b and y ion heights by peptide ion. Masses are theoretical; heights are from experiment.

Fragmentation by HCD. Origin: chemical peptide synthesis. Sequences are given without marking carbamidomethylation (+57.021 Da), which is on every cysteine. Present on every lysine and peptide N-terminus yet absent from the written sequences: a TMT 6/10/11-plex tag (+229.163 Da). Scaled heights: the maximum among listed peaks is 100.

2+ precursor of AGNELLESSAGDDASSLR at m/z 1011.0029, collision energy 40
175.12 52 y1
288.20 8 y2
301.21 27 b1
358.23 14 b2
375.24 7 y3
462.27 7 y4
472.27 31 b3
533.30 100 y5
601.31 82 b4
648.33 48 y6
714.40 52 b5
763.36 2 y7
820.38 5 y8
827.48 28 b6
891.42 7 y9
956.53 23 b7
978.45 6 y10
1043.56 9 b8
1065.48 18 y11
1130.59 4 b9
1194.52 9 y12
1307.61 9 y13
1420.69 8 y14
1488.70 3 b13
1720.80 5 y17

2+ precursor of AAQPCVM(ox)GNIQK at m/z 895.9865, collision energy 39
301.21 57 b1
372.24 84 b2
376.28 40 y1
500.30 100 b3
504.33 28 y2
597.36 2 b4
617.42 9 y3
731.46 5 y4
757.39 9 b5
788.48 12 y5
856.45 9 b6
935.52 1 y6
1291.67 1 y9

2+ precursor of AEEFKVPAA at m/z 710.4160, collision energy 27
258.14 12 y3
301.21 6 b1
357.21 2 y4
430.25 6 b2
532.31 12 b5^2
559.29 6 b3
581.85 100 b6^2
630.37 4 b7^2
665.89 26 b8^2
714.47 2 y5
990.58 2 y7
1063.62 1 b5
1162.69 4 b6